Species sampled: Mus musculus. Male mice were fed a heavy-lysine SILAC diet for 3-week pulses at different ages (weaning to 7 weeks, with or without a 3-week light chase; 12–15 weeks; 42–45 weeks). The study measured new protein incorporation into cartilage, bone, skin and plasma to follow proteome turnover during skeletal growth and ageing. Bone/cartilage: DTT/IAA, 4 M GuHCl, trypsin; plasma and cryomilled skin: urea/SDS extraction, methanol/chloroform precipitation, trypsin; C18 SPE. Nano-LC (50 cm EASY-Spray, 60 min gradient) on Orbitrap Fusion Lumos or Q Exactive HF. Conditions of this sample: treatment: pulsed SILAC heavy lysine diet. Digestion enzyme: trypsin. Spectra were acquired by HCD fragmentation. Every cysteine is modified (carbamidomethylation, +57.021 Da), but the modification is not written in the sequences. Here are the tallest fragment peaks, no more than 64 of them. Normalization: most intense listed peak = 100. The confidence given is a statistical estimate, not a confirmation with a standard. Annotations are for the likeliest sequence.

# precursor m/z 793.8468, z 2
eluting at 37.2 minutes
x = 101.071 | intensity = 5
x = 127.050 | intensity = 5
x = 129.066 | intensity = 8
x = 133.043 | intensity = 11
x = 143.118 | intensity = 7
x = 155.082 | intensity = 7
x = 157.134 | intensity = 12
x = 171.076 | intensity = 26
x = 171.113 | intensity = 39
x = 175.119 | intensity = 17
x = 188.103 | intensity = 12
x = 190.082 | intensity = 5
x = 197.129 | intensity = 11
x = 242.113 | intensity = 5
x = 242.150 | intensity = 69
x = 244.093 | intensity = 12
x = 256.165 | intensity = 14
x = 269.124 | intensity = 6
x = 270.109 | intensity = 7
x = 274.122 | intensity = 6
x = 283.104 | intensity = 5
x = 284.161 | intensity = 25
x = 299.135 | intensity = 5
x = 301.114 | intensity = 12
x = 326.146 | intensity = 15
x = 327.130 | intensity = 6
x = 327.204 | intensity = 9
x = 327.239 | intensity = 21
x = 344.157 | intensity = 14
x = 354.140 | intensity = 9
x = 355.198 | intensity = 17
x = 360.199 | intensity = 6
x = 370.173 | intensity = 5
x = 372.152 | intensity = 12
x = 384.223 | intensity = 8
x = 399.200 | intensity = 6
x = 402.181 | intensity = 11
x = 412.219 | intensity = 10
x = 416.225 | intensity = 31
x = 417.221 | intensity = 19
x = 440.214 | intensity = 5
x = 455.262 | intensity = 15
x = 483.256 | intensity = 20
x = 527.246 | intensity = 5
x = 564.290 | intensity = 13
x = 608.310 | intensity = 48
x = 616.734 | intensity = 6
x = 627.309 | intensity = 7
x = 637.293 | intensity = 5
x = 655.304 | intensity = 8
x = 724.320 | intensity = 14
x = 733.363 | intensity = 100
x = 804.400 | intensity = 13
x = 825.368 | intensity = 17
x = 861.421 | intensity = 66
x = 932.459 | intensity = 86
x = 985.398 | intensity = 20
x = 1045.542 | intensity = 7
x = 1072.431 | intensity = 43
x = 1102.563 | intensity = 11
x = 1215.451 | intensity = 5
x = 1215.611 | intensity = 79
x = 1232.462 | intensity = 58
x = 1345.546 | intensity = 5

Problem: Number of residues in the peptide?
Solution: A total of 14 residues.

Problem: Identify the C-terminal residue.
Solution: R = arginine.

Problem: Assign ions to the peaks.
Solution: 175.12 -> y1, 360.20 -> y3, 417.22 -> y4, 564.29 -> y5, 724.32 -> y6, 825.37 -> y7, 985.40 -> y8, 1072.43 -> y9, 1232.46 -> y10, 616.73 -> y10²⁺, 1345.55 -> y11, 171.11 -> b2, 242.15 -> b3, 143.12 -> a2, 402.18 -> int GAIC, 101.07 -> immonium Q, 133.04 -> immonium C(cam)

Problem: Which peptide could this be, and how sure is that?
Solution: LGAICSCTCFGGQR
Est. probability: 99%

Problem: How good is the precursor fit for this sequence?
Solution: Theoretical m/z = 793.8473, thus error = -0.6 ppm.

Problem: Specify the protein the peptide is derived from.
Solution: Fibronectin (Fn1, P11276), residues 2403 to 2416.

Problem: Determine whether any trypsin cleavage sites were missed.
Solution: Missed cleavages: none.

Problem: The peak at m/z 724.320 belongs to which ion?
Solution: The peak at m/z 724.320 is assigned to y6, which represents the last 6 residues (CFGGQR), charge 1+.